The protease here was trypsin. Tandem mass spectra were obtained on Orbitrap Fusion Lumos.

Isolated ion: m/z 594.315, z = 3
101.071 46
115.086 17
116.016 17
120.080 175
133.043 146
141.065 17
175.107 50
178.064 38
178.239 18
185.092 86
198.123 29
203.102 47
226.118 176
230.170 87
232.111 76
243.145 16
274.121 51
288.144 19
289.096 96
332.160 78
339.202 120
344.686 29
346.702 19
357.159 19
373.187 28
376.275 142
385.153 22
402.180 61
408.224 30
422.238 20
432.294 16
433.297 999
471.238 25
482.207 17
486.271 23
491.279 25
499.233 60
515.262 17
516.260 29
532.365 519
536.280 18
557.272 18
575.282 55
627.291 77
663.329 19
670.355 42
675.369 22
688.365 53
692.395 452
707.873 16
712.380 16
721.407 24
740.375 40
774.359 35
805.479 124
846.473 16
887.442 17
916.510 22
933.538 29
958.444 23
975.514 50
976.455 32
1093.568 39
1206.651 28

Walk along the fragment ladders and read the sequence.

Precursor at m/z 594.315 and 3+, hence neutral mass 1779.923 Da.

Here is the y series, read from the C-terminus and starting from water plus a proton (19.018):
y1 376.275: +357.257 = K(+229.16)
y2 433.297: +57.022 = G
y3 532.365: +99.068 = V
y4 692.395: +160.030 = C(+57.02)
y5 805.479: +113.084 = L/I
y6 933.538: +128.059 = Q
y7 1093.568: +160.030 = C(+57.02)
y8 1206.651: +113.083 = L/I
The whole peptide (MH+) lies 574.28 above the last y ion, matching an unread stretch

The b ions, taken from the N-terminus, build up from a proton (1.007):
b2 203.102: +202.095 = a gap that fits A + M, or T + T (order open)
b ion 575.282: +372.180 = an unread stretch
b ion 688.365: +113.083 = L/I
b ion 976.455: +288.090 = a gap that fits C(+57.02) + Q (order open)

That gives (202.095 Da)(372.180 Da)LC(cam)QLC(cam)VGK(tmt); these steps do not settle the rest. L is written for L/I.

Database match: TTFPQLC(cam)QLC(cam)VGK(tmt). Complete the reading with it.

202.095: TT, 202.095 by calculation
372.180: FPQ, 372.180 by calculation
Whole peptide: calculated 1779.921 Da, measured 1779.923.

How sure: very strong, 99%
What each peak is: y1 +K(tmt) 376.275, y2 +G 433.297, y3 +V 532.365, y4 +C(cam) 692.395, y4++ 346.702, y5 +L 805.479, y6 +Q 933.538, y7 +C(cam) 1093.568, y8 +L 1206.651, b2 +TT 203.102, b5 +FPQ 575.282, b6 +L 688.365, b8 +C(cam)Q 976.455, y4-NH3 675.369, y6-NH3 916.510, y10-NH3++ 707.873, b2-H2O 185.092, b3-H2O 332.160, b5-H2O 557.272, b6-H2O 670.355, b8-H2O 958.444, a2 175.107, PQ-CO internal 198.123, PQ internal 226.118, LC(cam) internal 274.121, C(cam)Q internal 289.096, PQL internal 339.202, FPQ internal 373.187, QLC(cam) internal 402.180, FPQL internal 486.271, PQLC(cam) internal 499.233, LC(cam)QL internal 515.262, PQLC(cam)Q internal 627.291, PQLC(cam)QL internal 740.375, Imm-Q 101.071, Imm-F 120.080, Imm-C(cam) 133.043, intact tag 230.170